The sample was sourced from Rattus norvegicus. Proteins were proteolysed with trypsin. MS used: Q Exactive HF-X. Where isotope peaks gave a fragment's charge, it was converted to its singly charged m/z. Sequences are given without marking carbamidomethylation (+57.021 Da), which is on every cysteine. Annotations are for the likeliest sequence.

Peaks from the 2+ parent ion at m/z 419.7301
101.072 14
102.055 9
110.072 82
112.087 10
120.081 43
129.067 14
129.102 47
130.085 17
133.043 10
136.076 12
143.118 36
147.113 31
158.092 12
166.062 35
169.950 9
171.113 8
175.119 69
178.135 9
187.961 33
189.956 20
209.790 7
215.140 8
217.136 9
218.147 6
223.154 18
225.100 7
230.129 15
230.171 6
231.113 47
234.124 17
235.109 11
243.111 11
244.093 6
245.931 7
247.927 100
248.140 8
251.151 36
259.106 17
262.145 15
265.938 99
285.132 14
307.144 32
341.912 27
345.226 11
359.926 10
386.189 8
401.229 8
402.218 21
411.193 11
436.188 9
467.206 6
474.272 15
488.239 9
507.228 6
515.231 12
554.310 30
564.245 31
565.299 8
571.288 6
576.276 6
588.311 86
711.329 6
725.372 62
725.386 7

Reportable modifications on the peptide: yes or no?
None.

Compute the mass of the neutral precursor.
837.446 Da, found by subtracting 1.00728 from the m/z and multiplying the difference by 2.

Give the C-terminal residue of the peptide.
That is arginine (R).

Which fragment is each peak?
175.119 (y1 +R); 345.226 (y3 +LG); 474.272 (y4 +E); 588.311 (y5 +N); 725.372 (y6 +H); 251.151 (b2 +LH); 158.092 (y1-NH3); 571.288 (y5-NH3); 223.154 (a2); 102.055 (immonium E); 110.072 (immonium H); 112.087 (immonium R-NH3)

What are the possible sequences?
* LHNELGR (prob. 95%)

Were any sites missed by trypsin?
There are none.

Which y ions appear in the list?
y1, y3, y4, y5 and y6.

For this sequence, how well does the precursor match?
theoretical_mz=419.7301; error=-0.1 ppm.